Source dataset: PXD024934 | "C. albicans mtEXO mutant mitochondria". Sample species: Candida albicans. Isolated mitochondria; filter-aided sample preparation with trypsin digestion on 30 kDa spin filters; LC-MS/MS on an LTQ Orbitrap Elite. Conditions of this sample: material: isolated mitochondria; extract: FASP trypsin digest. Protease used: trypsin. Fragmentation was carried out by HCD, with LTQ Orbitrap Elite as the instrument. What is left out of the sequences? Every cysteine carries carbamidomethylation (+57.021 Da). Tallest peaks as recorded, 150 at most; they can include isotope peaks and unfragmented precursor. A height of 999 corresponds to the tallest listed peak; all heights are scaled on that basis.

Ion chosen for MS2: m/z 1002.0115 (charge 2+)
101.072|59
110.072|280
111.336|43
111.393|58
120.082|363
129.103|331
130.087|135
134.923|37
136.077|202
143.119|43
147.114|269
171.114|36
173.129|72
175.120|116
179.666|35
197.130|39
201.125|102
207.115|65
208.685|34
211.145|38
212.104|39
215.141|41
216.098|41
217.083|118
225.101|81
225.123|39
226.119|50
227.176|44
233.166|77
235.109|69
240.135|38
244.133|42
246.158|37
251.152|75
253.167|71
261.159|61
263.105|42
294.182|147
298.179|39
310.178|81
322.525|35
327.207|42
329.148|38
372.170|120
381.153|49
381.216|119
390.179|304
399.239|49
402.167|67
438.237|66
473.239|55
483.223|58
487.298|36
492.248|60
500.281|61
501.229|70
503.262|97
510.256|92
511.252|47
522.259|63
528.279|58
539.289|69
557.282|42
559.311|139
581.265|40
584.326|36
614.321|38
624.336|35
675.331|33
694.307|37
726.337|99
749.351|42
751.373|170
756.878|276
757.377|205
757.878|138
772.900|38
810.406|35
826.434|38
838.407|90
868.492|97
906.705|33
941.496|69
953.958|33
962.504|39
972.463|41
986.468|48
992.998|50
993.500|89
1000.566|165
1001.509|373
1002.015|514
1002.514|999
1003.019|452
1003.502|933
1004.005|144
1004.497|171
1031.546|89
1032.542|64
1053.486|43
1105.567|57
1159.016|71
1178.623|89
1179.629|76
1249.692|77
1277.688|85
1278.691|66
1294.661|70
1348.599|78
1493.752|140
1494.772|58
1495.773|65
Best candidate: IREEILNYFVTDESFK [0.99]
Mods: none
Formula: C92H139N21O29
Error: +1.8 ppm
Explained intensity: 42%
Bond coverage: 10 of 15
Residues whose order the peaks leave open: I1-E3, I5-N7, T11-D12
Annotated peaks: 120.082 is imm(F); 129.103 is y1-18; 130.087 is y1-17; 136.077 is imm(Y); 147.114 is y1; 253.167 is b2-17; 294.182 is y2; 381.216 is y3; 399.239 is b3; 492.248 is y4-18; 500.281 is a4; 510.256 is y4; 511.252 is b4-17; 528.279 is b4; 624.336 is b5-17; 726.337 is y6; 868.492 is b7; 972.463 is y8; 992.998 is parent-18^2; 993.500 is parent-17^2; 1002.015 is parent^2; 1002.514 is parent^2 13C; 1003.019 is parent^2 13C2; 1031.546 is b8; 1032.542 is b8 13C; 1178.623 is b9; 1179.629 is b9 13C; 1249.692 is a10; 1277.688 is b10; 1278.691 is b10 13C; 1493.752 is b12